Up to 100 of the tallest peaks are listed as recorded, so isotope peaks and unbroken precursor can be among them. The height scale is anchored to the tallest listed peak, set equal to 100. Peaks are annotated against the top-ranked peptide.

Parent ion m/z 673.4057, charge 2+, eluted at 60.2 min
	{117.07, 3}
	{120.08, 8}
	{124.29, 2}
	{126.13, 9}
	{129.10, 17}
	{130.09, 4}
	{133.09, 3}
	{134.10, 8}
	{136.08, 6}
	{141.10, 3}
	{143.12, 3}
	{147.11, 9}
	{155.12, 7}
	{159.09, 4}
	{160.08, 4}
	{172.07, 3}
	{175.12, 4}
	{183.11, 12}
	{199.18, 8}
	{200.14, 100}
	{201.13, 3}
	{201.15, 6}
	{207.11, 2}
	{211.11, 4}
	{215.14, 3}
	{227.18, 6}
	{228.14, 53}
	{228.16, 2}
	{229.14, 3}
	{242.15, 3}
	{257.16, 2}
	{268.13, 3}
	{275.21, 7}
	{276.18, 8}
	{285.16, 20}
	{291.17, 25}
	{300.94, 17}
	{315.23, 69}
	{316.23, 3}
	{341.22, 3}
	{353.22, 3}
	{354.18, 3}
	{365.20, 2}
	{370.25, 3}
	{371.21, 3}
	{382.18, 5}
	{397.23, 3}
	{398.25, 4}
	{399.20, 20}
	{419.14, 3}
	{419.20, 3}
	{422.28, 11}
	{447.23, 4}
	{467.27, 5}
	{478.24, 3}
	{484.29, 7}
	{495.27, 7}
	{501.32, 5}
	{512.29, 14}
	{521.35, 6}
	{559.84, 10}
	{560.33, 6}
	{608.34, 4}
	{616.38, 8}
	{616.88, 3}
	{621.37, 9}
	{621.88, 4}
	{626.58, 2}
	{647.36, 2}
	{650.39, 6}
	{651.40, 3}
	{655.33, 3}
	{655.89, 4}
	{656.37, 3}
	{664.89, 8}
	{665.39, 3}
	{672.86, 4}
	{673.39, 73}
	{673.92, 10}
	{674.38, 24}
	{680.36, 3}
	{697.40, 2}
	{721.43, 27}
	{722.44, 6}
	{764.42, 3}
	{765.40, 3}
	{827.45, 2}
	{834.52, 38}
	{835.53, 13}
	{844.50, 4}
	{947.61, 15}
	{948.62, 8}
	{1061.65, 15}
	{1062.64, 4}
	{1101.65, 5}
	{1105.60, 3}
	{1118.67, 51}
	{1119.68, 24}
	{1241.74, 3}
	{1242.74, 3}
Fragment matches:
120.08: immonium F
129.10: y1-H2O
130.09: y1-NH3
147.11: y1
172.07: internal-GN
199.18: internal-II-CO
200.14: a2
201.15: a2 isotope
211.11: b2-NH3
227.18: internal-II
228.14: b2
229.14: b2 isotope
257.16: a3
268.13: b3-NH3
275.21: y2
276.18: internal-FK
285.16: b3
341.22: internal-NII
382.18: b4-NH3
398.25: internal-LGNI
399.20: b4
422.28: y3
484.29: a5
495.27: b5-NH3
512.29: b5
521.35: y4
559.84: y10 2+
616.38: y11 2+
616.88: y11 2+ isotope
650.39: y5
651.40: y5 isotope
664.89: parent-NH3 2+
665.39: parent-NH3 2+ isotope
721.43: y6
722.44: y6 isotope
834.52: y7
835.53: y7 isotope
947.61: y8
948.62: y8 isotope
1061.65: y9
1101.65: y10-NH3
1118.67: y10
1119.68: y10 isotope
Sequences that fit:
1) NLGNIIAEVFKK (prob. 99%)
Monoisotopic mass: 1344.7765 Da
Explained intensity: 58%
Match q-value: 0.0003
From protein: DNA-directed RNA polymerase subunit beta' (rpoC, A0AAW9JXY1)
Protein positions: 626-637
Measured neutral mass: 1344.797 Da

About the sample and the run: Sample conditions: material: bacterial cells; medium: meat simulation medium; time: exponential growth phase. Protease for the digest: trypsin. The peptide ions were fragmented by HCD; the mass spectrometer was Q Exactive HF-X.